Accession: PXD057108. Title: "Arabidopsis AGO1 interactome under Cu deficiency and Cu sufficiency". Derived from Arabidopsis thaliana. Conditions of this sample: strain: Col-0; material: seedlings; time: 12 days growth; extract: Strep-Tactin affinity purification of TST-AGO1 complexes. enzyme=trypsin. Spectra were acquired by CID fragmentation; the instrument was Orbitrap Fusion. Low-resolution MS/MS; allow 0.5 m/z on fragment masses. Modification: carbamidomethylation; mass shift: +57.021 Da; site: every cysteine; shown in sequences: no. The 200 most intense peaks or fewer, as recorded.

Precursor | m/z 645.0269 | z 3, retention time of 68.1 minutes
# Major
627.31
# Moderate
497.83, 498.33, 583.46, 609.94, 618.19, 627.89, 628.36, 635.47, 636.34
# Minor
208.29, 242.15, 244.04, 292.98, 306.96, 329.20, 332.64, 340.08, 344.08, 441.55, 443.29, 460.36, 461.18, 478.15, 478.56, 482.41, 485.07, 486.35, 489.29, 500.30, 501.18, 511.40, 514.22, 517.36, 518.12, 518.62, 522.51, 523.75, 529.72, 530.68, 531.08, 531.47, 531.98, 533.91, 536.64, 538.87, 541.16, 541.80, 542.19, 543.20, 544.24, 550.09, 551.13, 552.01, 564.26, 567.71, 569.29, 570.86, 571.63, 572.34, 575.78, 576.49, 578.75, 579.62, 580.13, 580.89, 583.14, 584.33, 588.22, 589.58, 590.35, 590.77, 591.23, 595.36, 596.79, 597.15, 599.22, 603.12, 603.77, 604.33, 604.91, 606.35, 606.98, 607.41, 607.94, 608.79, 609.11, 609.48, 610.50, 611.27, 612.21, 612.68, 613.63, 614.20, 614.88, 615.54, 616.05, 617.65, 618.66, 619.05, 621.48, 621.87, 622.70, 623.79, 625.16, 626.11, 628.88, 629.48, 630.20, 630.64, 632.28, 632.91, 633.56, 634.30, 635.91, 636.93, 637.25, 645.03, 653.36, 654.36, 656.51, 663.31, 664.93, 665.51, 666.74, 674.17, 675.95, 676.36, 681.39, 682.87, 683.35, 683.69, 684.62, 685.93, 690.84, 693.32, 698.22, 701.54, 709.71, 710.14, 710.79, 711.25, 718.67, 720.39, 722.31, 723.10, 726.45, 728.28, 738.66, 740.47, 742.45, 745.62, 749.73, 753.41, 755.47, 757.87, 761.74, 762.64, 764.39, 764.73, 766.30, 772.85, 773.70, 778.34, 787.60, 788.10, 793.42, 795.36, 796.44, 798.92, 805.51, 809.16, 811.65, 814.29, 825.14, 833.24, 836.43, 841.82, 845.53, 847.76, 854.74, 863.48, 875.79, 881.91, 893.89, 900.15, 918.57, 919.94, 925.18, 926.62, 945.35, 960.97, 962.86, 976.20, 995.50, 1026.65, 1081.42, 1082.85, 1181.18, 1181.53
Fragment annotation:
636.34: y6-H2O
583.46: y5
753.41: y7
654.36: y6
514.22: b5
742.45: b7
584.33: y5 13C
Peptide call: TANNLEVPLEVVAPLEPK - 0.90
Molecular formula: C87H145N21O28
Calculated mass: 1932.0568 Da
Intensity explained: 8%
Order taken from the database: T1-L5, E6-V7, P8-V11, P14-K18